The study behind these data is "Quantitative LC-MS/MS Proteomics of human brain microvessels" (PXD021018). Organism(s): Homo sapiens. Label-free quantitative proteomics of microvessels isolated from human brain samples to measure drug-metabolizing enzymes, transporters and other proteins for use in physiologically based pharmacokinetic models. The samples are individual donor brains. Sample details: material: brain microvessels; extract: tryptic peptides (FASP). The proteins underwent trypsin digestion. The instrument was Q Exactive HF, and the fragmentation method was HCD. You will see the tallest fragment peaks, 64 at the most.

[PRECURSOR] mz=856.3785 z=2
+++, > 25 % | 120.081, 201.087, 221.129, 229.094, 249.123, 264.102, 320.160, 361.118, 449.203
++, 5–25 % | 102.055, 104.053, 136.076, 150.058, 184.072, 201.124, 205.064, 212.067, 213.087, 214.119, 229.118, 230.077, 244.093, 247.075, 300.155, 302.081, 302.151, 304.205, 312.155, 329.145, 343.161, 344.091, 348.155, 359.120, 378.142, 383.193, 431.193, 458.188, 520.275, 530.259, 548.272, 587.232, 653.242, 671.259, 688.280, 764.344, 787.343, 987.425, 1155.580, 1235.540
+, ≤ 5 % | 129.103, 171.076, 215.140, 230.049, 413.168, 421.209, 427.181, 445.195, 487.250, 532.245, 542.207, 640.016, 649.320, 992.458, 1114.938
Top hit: TFAEVTDLDNEVNNM (99%)
Modified residues: none | Monoisotopic mass: 1710.7407 Da | Precursor mass error: +1.0 ppm | Bonds covered: 11 of 14 | Source protein: Laminin subunit gamma-1 (LAMC1, P11047) | Location: 1450-1464 | Protein's organism: Homo sapiens | Measured neutral mass: 1710.742 Da | Termini: one end was not made by the enzyme | Residues the ladder does not order: T1-F2, L8-D9, N10-E11
Ions assigned:
immonium E: 102.055
immonium M: 104.053
immonium F: 120.081
y1: 150.058
internal AE: 201.087
internal VT: 201.124
internal VN: 214.119
a2: 221.129
internal NN: 229.094
internal EV: 229.118
internal DN: 230.077
internal NE: 244.093
y2-NH3: 247.075
b2: 249.123
y2: 264.102
internal AEV: 300.155
b3-H2O: 302.151
b3: 320.160
internal LDN: 343.161
internal FAE: 348.155
internal DNE: 359.120
y3-NH3: 361.118
y3: 378.142
a4: 421.209
b4-H2O: 431.193
internal EVTD: 445.195
b4: 449.203
internal DLDN: 458.188
a5: 520.275
b5-H2O: 530.259
b5: 548.272
b6: 649.320
b7: 764.344
b9: 992.458
b11: 1235.540